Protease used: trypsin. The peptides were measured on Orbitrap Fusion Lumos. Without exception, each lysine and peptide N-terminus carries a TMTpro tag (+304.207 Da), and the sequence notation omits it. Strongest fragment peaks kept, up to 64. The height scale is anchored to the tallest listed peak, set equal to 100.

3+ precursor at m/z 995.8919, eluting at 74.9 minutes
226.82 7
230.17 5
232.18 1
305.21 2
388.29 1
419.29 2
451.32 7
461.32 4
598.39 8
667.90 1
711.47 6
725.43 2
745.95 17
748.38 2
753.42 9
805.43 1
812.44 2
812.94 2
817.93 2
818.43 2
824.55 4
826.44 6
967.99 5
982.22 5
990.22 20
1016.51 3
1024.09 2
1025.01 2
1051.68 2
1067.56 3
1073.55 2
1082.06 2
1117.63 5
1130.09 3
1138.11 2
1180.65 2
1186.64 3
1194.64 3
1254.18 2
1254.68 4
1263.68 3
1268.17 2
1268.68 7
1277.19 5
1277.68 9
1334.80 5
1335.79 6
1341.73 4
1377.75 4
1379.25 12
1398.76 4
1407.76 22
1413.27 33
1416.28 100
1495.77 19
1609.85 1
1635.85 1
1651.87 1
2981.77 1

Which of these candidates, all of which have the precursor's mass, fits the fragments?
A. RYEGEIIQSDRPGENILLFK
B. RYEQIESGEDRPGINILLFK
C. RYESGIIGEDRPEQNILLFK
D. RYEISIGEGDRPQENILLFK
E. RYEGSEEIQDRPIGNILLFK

Answer: A, RYEGEIIQSDRPGENILLFK. Looking at matched b and y ions, we get 19 for A, 12 for B, 13 for C, 12 for D and 12 for E.

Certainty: 0.99
Matched peaks:
precursor-NH3+++	990.22
b10+	1495.77
y10++	745.95
b3+	753.42
y2+	598.39
y1+	451.32
b19++ isotope	1268.68
b11++	826.44
y3+	711.47
b14++	967.99
y9+	1334.80
b1+	461.32
y19-H2O++ isotope	1254.68
y4+	824.55
b18++	1194.64
b15-NH3++	1016.51
b17++	1138.11
y6+	1051.68
y19-H2O++	1254.18
b19++	1268.17
y15++	1024.09
whole tag	305.21
b11-NH3++ isotope	818.43
a3+	725.43
b11-NH3++	817.93
b10++	748.38
b11+	1651.87
y9++	667.90